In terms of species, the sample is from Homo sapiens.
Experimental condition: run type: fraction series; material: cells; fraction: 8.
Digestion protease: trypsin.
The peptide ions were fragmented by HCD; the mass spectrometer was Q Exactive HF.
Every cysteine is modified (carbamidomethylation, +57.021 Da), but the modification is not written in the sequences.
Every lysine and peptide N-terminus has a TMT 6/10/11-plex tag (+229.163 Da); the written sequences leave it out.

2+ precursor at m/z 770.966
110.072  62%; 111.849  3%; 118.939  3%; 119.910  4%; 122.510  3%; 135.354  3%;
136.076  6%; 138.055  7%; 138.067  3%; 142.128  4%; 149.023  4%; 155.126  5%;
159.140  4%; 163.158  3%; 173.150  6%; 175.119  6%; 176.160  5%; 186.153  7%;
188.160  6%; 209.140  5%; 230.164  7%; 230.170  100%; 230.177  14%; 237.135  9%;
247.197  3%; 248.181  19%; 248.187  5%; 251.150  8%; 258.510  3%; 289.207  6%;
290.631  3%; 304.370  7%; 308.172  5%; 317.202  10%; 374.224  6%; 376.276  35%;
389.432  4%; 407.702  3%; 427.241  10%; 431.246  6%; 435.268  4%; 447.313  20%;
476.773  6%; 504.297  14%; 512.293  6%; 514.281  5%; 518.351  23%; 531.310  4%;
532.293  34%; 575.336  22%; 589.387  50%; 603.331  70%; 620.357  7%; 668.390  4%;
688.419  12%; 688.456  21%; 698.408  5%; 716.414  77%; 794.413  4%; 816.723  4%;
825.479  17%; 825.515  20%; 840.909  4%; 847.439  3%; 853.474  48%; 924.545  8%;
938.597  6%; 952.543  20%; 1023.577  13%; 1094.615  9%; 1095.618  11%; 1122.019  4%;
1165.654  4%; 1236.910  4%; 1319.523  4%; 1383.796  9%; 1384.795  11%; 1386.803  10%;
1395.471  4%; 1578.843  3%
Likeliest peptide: SGGTALHVAAAK, firm
Formula: C62[13C]8H119N17[15N]2O19
Matched intensity: 77%
Cleavages seen: 11 of 11
Species: Homo sapiens
Measured neutral mass: 1539.917 Da
Fragment assignments:
y1 +K 376.276
y2 +A 447.313
y3 +A 518.351
y4 +A 589.387
y5 +V 688.456
y6 +H 825.515
y7 +L 938.597
b1 +S 317.202
b2 +G 374.224
b3 +G 431.246
b4 +T 532.293
b5 +A 603.331
b6 +L 716.414
b7 +H 853.474
b7²⁺ 427.241
b8 +V 952.543
b8²⁺ 476.773
b9 +A 1023.577
b9²⁺ 512.293
b10 +A 1094.615
b11 +A 1165.654
b4-H2O 514.281
b6-H2O 698.408
a1 289.207
a4 504.297
a5 575.336
a6 688.419
a7 825.479
a8 924.545
internal HV-CO 209.140
internal HV 237.135
internal LH 251.150
internal HVA 308.172
imm. H 110.072
whole tag 230.170
b10+i 1095.618